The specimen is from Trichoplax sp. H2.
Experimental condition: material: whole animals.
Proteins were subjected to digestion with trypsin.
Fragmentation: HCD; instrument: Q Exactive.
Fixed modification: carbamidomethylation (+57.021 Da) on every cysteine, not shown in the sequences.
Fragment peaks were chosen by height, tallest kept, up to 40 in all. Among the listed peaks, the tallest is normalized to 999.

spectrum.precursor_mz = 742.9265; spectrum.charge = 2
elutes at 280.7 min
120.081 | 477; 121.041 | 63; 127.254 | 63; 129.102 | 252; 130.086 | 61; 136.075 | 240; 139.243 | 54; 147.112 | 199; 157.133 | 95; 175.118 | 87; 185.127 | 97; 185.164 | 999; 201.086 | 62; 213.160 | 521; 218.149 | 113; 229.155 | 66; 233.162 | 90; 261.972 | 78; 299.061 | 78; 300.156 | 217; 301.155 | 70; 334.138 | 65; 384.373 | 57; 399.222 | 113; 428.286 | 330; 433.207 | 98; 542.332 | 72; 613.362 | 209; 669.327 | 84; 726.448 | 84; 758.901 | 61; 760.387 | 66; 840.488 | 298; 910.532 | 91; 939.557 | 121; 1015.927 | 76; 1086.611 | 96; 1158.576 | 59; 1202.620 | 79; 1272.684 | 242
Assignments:
147.112 y_1 +K
218.149 y_2 +A
428.286 y_4 +PI
542.332 y_5 +N
613.362 y_6 +A
726.448 y_7 +L
840.488 y_8 +N
939.557 y_9 +V
1086.611 y_10 +F
1272.684 y_12 +AD
213.160 b_2 +VI
399.222 b_4 +AD
129.102 y_1-H2O
130.086 y_1-NH3
185.164 a_2
157.133 internal IA-CO
185.127 internal IA
300.156 internal IAD
334.138 internal ADF
433.207 internal ADFV
120.081 imm(F)
Plausible peptides:
1. VIADFVNLANPIAK - firm
Molecular formula: C69H113N17O19
Error: -1.0 ppm
Share of listed intensity explained: 76%
Backbone bonds with an ion: 10 of 13
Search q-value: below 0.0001
From protein: non-specific serine/threonine protein kinase (TRIADDRAFT_33180, B3SCB2)
Location: 55-68